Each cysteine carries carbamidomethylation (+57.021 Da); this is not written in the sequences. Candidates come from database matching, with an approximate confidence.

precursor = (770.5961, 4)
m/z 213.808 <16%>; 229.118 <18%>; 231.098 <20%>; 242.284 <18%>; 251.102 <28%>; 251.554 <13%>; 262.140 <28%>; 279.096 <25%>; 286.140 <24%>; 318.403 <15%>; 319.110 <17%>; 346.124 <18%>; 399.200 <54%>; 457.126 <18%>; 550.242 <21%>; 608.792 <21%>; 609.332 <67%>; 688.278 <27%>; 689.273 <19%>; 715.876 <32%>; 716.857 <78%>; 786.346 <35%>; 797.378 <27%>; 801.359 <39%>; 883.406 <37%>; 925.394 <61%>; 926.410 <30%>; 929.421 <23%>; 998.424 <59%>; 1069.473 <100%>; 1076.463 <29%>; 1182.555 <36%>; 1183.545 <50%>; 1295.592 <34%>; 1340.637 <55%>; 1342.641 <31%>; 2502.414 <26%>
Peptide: DGIGDTELQTSIDYACGTLADCNPIHDK (confidence 99%)
Theoretical neutral mass: 3078.3546 Da
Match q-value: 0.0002
Order not fixed by the main ion series: D1-I3, G4-E7, T10-I12, D13-Y14, A15-C16, G17-T18, C22-N23, P24-I25, D27-K28
Labelled peaks: {"y2": 262.14, "y3": 399.20, "y5": 609.33, "y7": 883.41, "y8": 998.42, "y9": 1069.47, "y10": 1182.56, "y12": 1340.64, "y14^2+": 786.35, "y16^2+": 925.39, "b3": 286.14, "b7": 688.28, "b8": 801.36, "b9": 929.42, "int ID": 229.12, "int TE": 231.10, "int DY-CO": 251.10, "int DY": 279.10, "int DTE": 346.12}

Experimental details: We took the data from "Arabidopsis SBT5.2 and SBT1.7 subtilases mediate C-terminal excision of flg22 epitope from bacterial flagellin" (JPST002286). The study sought Arabidopsis apoplastic proteases that cleave bacterial flagellin at the C-terminus of the flg22 epitope. Proteins secreted into submerged culture medium were separated by native two-dimensional electrophoresis, active gel pieces were found with a fluorescence-quenching substrate and identified by in-gel digestion proteomics. Flagellin digests made with medium from wild-type and subtilase mutant plants were compared, and the leaf apoplast proteome was compared with the submerged culture medium proteome. The sample: organism: Arabidopsis thaliana; strain: Columbia; material: native 2D gel piece of submerged culture medium; genotype: wild type; medium: B5 liquid medium with 1% sucrose; extract: in-gel Lys-C/trypsin digest. The proteins were cleaved with trypsin. Run on Q Exactive, fragmented with HCD.